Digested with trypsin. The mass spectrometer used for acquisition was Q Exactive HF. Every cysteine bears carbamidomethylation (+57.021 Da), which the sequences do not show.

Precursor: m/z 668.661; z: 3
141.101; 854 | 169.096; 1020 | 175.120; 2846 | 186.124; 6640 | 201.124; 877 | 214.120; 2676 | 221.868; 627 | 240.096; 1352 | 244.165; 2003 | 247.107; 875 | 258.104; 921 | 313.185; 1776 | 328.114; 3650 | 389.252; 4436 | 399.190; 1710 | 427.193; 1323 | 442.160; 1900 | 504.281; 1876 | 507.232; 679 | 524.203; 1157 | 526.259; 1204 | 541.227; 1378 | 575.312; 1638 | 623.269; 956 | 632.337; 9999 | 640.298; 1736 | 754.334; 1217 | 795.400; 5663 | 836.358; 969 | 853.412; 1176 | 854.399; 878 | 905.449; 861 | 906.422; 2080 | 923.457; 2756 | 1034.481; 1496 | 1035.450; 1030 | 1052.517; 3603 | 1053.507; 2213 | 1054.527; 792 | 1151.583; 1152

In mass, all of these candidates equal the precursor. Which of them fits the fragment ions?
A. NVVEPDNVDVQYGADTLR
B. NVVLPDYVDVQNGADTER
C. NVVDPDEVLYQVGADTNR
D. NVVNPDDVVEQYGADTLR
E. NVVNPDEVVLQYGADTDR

D, i.e. NVVNPDDVVEQYGADTLR. In terms of matched b and y ions, the counts are 9 for A, 3 for B, 4 for C, 13 for D and 3 for E.

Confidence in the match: 0.99
Annotated peaks: 175.120: y1; 186.124: a2; 214.120: b2; 313.185: b3; 328.114: internal PDD; 389.252: y3; 442.160: internal NPDD; 504.281: y4; 575.312: y5; 632.337: y6; 754.334: b7; 795.400: y7; 853.412: b8; 905.449: y8-H2O; 906.422: y8-NH3; 923.457: y8; 1034.481: y9-H2O; 1052.517: y9; 1151.583: y10